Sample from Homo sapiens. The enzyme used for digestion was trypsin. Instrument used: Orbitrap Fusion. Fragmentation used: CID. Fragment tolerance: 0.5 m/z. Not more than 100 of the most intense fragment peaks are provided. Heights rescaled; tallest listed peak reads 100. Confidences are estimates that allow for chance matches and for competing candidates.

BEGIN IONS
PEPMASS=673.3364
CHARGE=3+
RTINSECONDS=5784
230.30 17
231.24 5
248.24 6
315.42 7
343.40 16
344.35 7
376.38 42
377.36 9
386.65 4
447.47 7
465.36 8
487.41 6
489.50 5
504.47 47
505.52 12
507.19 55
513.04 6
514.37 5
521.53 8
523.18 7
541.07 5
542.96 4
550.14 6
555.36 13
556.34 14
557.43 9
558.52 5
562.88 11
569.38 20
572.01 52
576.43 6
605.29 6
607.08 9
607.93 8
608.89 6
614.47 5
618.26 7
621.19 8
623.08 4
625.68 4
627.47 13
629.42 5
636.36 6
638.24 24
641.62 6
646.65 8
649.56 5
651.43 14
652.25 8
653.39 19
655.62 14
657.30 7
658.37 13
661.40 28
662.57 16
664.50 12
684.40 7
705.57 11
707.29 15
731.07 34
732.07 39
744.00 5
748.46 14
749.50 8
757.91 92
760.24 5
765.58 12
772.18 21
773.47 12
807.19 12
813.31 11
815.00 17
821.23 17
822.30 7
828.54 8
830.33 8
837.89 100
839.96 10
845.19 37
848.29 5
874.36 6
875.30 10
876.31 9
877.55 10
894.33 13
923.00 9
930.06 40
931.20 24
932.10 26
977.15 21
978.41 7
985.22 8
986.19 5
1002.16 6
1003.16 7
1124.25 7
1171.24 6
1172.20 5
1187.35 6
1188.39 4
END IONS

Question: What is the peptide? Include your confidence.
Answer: (+229.16)-LC(+57.02)EDTEFENFQK(+229.16), probability 0.99

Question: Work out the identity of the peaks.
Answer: 315.42 is a1, 343.40 is b1, 376.38 is y1, 377.36 is y1+i, 487.41 is y2-NH3, 489.50 is b6^2, 504.47 is y2, 505.52 is y2+i, 521.53 is y6^2, 562.88 is b7^2, 614.47 is b3-H2O, 627.47 is b8^2 or y8-H2O^2, 651.43 is y3, 652.25 is y3+i, 748.46 is y4-NH3, 749.50 is y4-NH3+i, 757.91 is b10^2, 765.58 is y4, 877.55 is y5-NH3

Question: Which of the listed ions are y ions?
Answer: y1, y2, y3, y4 and y6.